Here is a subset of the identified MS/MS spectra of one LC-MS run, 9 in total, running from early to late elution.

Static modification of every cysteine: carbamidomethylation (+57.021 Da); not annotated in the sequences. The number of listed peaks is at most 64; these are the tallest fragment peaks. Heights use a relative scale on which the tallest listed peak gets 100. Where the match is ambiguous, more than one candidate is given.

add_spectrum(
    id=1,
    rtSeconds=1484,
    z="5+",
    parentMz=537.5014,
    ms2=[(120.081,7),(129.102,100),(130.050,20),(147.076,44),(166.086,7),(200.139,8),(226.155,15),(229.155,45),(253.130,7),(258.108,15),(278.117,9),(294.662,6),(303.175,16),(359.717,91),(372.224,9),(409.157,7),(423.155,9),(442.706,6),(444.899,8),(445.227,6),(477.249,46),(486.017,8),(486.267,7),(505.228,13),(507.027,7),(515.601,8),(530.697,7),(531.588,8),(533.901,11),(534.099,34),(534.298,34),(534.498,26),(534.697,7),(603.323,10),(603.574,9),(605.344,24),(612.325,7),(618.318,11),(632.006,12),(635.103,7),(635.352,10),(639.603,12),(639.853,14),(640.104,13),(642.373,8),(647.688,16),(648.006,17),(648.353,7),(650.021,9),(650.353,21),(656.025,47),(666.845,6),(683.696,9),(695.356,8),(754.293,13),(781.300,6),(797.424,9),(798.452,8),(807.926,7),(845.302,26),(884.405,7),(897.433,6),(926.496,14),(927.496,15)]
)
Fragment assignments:
y1 +Q	147.076
y2 +M	278.117
y4 +AK	477.249
y5 +K	605.344
y5(2+)	303.175
y6(2+) +I	359.717
y11(2+)	618.318
y12(2+) +P	666.845
y12(3+)	444.899
y13(2+) +G	695.356
y15(2+) +PK	807.926
y18(3+) +PKT	647.688
y22(5+)	486.267
b2(2+) +KK	129.102
b6(2+)	372.224
b18(3+)	656.025
y1-17	130.050
y5-17(2+)	294.662
parent-18(5+)	533.901
parent-17(5+)	534.099
internal KA	200.139
internal PK	226.155
internal QE	258.108
parent-17(5+) M+1	534.298
parent-17(5+) M+2	534.498
parent-17(5+) M+3	534.697
Best hit: KKQEKTPKTPKGPSSVEDIKAKMQ, 0.90
Modifications: none
Explained intensity: 60%
Bonds covered: 11 of 23

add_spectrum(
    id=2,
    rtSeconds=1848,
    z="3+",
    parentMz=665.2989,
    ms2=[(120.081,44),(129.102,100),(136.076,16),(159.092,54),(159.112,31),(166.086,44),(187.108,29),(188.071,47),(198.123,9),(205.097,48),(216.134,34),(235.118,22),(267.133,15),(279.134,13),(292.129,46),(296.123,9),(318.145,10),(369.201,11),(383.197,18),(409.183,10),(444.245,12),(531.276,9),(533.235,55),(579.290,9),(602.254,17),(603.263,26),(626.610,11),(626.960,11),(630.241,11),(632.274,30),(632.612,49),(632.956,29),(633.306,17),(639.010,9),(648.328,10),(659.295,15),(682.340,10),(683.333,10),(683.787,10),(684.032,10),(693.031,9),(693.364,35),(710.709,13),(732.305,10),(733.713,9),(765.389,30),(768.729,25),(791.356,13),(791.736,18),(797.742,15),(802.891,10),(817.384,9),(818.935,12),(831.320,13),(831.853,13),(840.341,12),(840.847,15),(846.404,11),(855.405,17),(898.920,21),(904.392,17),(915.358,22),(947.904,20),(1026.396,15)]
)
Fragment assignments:
y1 +W	205.097
y2 +S	292.129
y5 +PGS	533.235
y8 +SKS(ph)	915.358
y11(2+) +HWQ	683.787
y12(2+) +P	732.305
y14(2+) +ES	840.341
y15(2+) +K	904.392
y15(3+)	603.263
y16(2+) +S	947.904
y16(3+)	632.274
b2 +VS	187.108
b4 +KE	444.245
b5 +S	531.276
b7 +PH	765.389
b7(2+)	383.197
y6-98	602.254
y8-98	817.384
y9-17	1026.396
y14-98(2+)	791.356
y15-98(2+)	855.405
y16-98(2+)	898.920
b12-98(2+)	682.340
b15-98(2+)	802.891
b16-98(2+)	846.404
a2	159.112
parent-18(3+)	659.295
internal SK-18	198.123
internal SK	216.134
internal PH	235.118
imm(W)	159.092
y16(3+) M+1	632.612
y14(2+) M+1	840.847
Best hit: VSKESPHWQSKS(ph)PGSSW, 0.85; alternatively VSKESPHWQS(ph)KSPGSSW, 0.15
Modifications: phosphorylation on S12
Explained intensity: 55%
Bonds covered: 11 of 16

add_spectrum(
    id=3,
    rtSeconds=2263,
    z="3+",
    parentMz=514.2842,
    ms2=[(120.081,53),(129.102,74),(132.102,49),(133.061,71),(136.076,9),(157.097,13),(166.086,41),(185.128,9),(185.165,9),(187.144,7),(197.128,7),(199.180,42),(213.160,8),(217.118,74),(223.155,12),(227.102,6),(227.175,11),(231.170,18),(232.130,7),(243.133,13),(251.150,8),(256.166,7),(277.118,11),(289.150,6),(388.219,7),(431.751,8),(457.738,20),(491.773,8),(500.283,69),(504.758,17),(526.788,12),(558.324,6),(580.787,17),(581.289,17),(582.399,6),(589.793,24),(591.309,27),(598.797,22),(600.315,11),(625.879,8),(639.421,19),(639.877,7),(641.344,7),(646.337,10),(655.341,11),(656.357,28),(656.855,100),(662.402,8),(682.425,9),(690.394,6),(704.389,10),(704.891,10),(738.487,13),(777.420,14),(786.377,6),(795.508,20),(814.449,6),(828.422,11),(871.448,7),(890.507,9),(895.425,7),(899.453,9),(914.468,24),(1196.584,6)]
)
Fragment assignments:
y1 +L	132.102
y2 +V	231.170
b8	895.425
b9(2+) +I	504.758
b11 +ST	1196.584
b11(2+)	598.797
b12(2+) +I	655.341
y2-18	213.160
b11-18(2+)	589.793
b12-18(2+)	646.337
Best hit: KHEKEDGAISTIVL as its M+1 isotope, 0.90
Modifications: none
Explained intensity: 14%
Bonds covered: 5 of 13

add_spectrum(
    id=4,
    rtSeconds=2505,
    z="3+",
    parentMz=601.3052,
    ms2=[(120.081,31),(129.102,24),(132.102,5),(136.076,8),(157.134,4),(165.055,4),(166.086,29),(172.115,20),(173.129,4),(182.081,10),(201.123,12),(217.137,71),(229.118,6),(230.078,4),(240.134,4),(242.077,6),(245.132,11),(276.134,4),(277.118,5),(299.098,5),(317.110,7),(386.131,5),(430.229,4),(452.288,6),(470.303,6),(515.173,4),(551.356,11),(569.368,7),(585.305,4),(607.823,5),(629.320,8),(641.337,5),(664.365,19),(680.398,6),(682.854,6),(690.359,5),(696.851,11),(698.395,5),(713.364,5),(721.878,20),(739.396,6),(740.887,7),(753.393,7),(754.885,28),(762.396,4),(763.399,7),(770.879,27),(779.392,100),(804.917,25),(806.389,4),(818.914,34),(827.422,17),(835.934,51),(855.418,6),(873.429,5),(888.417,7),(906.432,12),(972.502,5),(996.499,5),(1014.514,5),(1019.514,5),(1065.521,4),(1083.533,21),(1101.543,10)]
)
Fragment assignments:
y1 +F	166.086
y12(2+)	607.823
y13(2+) +I	664.365
y14(2+) +D	721.878
y15(2+) +D	779.392
y16(2+) +L	835.934
b2 +ML	245.132
b12(2+)	629.320
b15(2+) +PPG	754.885
b16(2+) +Q	818.914
y2-18	276.134
y2-17	277.118
y9-17	855.418
y14-17(2+)	713.364
y15-17(2+)	770.879
y16-17(2+)	827.422
a2	217.137
internal LD-28	201.123
internal LD	229.118
imm(F)	120.081
Best hit: MLDDIVSRGRGGPPGQF, 0.99
Modifications: none
Explained intensity: 60%
Bonds covered: 8 of 16

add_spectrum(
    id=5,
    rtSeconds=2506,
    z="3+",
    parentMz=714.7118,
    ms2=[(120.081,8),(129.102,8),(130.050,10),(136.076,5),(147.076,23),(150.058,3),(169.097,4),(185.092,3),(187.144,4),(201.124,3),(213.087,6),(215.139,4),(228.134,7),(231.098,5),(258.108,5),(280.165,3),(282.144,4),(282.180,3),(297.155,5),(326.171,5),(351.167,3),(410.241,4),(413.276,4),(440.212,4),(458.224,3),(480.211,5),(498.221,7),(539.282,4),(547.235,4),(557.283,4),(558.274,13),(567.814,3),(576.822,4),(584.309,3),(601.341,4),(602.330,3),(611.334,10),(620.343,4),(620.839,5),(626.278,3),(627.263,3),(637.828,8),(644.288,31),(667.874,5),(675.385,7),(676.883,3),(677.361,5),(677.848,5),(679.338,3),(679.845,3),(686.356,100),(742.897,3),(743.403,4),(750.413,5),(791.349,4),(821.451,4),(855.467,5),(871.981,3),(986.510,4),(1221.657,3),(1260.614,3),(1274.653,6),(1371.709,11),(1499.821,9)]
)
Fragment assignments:
y1 +M	150.058
y11	1274.653
y11(2+)	637.828
y12 +P	1371.709
y12(2+)	686.356
y13(2+) +I	742.897
b2 +ET	231.098
b4 +IN	458.224
y12-17(2+)	677.848
b2-18	213.087
b3-18	326.171
b4-18	440.212
b5-18	539.282
y13(2+) M+1	743.403
Best hit: ETINVTIPPGTQTDQKIRM, 0.90
Modifications: none
Explained intensity: 37%
Bonds covered: 6 of 18

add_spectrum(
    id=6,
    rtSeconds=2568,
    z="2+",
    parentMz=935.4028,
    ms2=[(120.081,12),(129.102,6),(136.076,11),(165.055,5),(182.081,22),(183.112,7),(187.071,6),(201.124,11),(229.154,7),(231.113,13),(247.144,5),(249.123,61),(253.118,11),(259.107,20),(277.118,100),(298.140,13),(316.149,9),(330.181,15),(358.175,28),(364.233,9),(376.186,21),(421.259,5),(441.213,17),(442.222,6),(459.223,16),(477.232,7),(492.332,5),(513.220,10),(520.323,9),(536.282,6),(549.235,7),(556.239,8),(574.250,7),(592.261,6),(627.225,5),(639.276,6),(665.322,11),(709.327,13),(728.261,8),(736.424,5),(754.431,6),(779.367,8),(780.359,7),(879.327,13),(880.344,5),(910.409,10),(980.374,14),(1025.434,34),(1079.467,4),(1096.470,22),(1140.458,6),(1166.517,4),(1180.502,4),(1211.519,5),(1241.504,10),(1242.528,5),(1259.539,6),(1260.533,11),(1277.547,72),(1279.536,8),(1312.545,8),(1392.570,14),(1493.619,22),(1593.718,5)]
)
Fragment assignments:
y1 +Y	182.081
y2 +A	253.118
y7	879.327
y8 +T	980.374
y10 +SI	1180.502
y11 +P	1277.547
y11(2+)	639.276
y12 +D	1392.570
y13 +T	1493.619
b2 +EF	277.118
b3 +V	376.186
b4 +T	477.232
b5 +D	592.261
y11-18	1259.539
b2-18	259.107
b3-18	358.175
b4-18	459.223
b5-18	574.250
a2	249.123
internal VT-18	183.112
internal DA	187.071
internal VT	201.124
internal FV	247.144
internal VTD-18	298.140
internal VTD	316.149
internal PSITH	536.282
internal PSITHE	665.322
imm(F)	120.081
imm(Y)	136.076
y11-18 M+1	1260.533
Best hit: EFVTDPSITHENMDAY as its M+1 isotope, 0.99
Modifications: none
Explained intensity: 65%
Bonds covered: 9 of 15

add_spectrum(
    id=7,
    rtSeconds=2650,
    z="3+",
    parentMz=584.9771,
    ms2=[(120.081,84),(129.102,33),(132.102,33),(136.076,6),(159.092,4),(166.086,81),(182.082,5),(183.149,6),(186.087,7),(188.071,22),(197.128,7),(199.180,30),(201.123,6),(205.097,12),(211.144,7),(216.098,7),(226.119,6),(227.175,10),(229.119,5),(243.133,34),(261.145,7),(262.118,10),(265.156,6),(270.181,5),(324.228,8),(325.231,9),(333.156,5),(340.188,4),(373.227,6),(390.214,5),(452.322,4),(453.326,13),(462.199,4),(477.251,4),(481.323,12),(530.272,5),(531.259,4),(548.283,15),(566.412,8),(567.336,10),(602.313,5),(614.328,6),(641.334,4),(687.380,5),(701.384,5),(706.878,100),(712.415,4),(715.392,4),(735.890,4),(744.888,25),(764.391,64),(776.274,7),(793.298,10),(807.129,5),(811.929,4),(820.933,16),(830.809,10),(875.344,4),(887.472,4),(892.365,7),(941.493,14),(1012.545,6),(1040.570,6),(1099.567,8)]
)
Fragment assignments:
y1 +F	166.086
y2 +V	265.156
b2 +FN	262.118
b3 +K	390.214
b4 +S	477.251
b5 +A	548.283
b8 +PEL	887.472
b13(2+)	687.380
b14(2+) +D	744.888
b5-18	530.272
b5-17	531.259
b10-17	1099.567
b14-18(2+)	735.890
internal PEL	340.188
imm(F)	120.081
Best hit: FNKSAPELKTGISDVF, 0.99
Modifications: none
Explained intensity: 30%
Bonds covered: 8 of 15

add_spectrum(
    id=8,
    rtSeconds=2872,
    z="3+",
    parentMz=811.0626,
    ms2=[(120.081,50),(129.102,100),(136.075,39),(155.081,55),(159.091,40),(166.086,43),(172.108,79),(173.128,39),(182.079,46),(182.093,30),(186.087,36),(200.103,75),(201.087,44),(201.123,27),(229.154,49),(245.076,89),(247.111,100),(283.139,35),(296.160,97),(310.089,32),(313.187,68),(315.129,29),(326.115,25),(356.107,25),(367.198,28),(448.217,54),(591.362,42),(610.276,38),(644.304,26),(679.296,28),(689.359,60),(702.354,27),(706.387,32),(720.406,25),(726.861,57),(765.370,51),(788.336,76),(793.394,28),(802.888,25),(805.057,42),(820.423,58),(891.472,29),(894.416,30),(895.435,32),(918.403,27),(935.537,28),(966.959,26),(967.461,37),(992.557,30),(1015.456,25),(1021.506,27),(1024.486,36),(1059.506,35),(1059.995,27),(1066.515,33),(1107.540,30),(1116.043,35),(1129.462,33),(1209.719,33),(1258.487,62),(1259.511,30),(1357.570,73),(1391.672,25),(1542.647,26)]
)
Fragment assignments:
y1 +Y	182.079
y11	1391.672
y14(2+) +AAA	802.888
y17(2+) +EQA	966.959
y19(2+) +AN	1059.506
y20(2+) +L	1116.043
b2 +QA	200.103
b3 +L	313.187
y9-18	1107.540
y18-17(2+)	1015.456
b2-18	182.093
b3-17	296.160
b4-17	367.198
b6-17	610.276
b11-18	1021.506
b13-18(2+)	644.304
b15-18(2+)	765.370
b17-17(2+)	895.435
b20-18(2+)	1066.515
a2	172.108
parent-17(3+)	805.057
internal ANE	315.129
imm(Y)	136.075
y17(2+) M+1	967.461
Best hit: QALANEQAAAAHELEKMQQSVY as its M+1 isotope, 0.90
Modifications: none
Explained intensity: 36%
Bonds covered: 6 of 21

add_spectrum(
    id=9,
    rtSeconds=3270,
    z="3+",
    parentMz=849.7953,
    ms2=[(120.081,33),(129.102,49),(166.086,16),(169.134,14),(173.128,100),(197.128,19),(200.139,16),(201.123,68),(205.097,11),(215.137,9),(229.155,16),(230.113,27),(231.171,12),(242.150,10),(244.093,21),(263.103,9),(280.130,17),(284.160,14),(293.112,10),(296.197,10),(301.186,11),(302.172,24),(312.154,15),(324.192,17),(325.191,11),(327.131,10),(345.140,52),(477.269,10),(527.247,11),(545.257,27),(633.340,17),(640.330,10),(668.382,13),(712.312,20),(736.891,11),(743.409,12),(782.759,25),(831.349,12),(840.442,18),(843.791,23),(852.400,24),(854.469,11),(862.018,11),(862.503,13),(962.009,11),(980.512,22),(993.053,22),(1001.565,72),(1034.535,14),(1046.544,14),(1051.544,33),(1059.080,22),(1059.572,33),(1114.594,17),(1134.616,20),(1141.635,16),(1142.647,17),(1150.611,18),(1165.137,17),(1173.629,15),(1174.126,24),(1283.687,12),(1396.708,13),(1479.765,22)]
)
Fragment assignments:
y1 +F	166.086
y2 +N	280.130
y8	980.512
y9 +A	1051.544
y10 +V	1150.611
y13 +SEI	1479.765
y18(2+)	1001.565
y19(2+) +D	1059.080
y21(2+) +TQ	1173.629
y21(3+)	782.759
b2 +SL	201.123
b3 +T	302.172
b5 +QD	545.257
b8 +PVV	840.442
b12	1283.687
y2-17	263.103
y18-17(2+)	993.053
y20-17(2+)	1114.594
b3-18	284.160
b5-18	527.247
b12-18(2+)	633.340
a2	173.128
parent-17(3+)	843.791
internal PV-28	169.134
internal PV	197.128
internal AK	200.139
internal TQ	230.113
internal QD	244.093
internal PVV	296.197
internal DPV	312.154
internal TQD-18	327.131
internal TQD	345.140
imm(F)	120.081
y21(2+) M+1	1174.126
Best hit: SLTQDPVVKVSEIVAKSKELDNF as its M+1 isotope, 0.99
Modifications: none
Explained intensity: 65%
Bonds covered: 12 of 22

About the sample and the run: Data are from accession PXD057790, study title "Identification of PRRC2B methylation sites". The biological material was derived from Homo sapiens. Sample conditions: strain: HEK 293T; extract: chymotrypsin digest. The peptides come from proteins digested with chymotrypsin. Which instrument and fragmentation? Q Exactive and HCD.